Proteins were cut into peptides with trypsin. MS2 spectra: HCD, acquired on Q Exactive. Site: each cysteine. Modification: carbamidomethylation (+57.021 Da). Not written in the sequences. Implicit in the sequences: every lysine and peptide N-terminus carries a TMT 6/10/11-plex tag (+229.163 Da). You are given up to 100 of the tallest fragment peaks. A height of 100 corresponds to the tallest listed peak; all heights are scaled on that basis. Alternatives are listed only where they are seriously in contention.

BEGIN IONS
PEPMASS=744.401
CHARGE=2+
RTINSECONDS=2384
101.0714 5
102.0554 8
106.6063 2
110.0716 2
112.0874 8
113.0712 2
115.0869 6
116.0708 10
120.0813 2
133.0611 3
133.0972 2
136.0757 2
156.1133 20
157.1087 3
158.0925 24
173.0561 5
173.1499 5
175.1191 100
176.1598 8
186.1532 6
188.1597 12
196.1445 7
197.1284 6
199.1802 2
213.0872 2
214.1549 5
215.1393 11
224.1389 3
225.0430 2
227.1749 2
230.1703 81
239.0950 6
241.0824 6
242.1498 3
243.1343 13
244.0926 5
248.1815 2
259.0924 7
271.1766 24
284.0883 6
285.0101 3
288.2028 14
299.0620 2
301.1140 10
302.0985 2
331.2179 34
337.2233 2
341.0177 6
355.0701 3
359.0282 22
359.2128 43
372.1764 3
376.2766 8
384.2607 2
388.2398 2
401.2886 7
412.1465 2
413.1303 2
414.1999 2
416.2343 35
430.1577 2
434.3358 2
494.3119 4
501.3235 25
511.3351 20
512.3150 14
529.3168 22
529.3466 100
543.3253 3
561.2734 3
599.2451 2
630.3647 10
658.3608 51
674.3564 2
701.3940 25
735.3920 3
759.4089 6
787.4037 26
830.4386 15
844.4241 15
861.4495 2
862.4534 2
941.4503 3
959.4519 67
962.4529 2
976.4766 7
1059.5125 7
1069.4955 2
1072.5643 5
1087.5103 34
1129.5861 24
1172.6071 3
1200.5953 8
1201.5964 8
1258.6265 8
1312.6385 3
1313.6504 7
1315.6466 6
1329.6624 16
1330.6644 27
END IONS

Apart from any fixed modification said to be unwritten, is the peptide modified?
No modification to report.

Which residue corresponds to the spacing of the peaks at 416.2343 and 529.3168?
The residue matching the gap of 113.0825 is leucine or isoleucine (L/I), residue mass 113.0841.

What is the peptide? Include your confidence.
EGLEEGDQILR (0.99)

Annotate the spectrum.
imm. Q 101.0714
imm. E 102.0554
imm. R-NH3 112.0874
y1-H2O 157.1087
y1-NH3 158.0925
internal GD 173.0561
y1 175.1191
internal IL-CO 199.1802
internal QI-CO 214.1549
internal LE-CO 215.1393
internal IL 227.1749
cleaved tag 230.1703
internal EE-H2O 241.0824
internal QI 242.1498
internal LE 243.1343
internal DQ 244.0926
internal EE 259.0924
y2-NH3 271.1766
internal EGD-H2O 284.0883
y2 288.2028
internal GDQ 301.1140
internal EGD 302.0985
a1 331.2179
b1 359.2128
internal LEE 372.1764
y3-NH3 384.2607
a2 388.2398
y3 401.2886
internal GDQI 414.1999
b2 416.2343
internal EGDQ 430.1577
a3 501.3235
y4-H2O 511.3351
y4-NH3 512.3150
b3 529.3168
y4 529.3466
a4 630.3647
b4 658.3608
y6 701.3940
parent-H2O++ 735.3920
a5 759.4089
b5 787.4037
y7 830.4386
b6 844.4241
b7-H2O 941.4503
b7 959.4519
a8 1059.5125
b8-H2O 1069.4955
y9 1072.5643
b8 1087.5103
y10 1129.5861
a9 1172.6071
b9 1200.5953
b9 M+1 1201.5964

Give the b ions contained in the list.
b1, b2, b3, b4, b5, b6, b7, b8 and b9.

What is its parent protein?
Tight junction protein 1 (Tjp1, P39447), residues 459 to 469.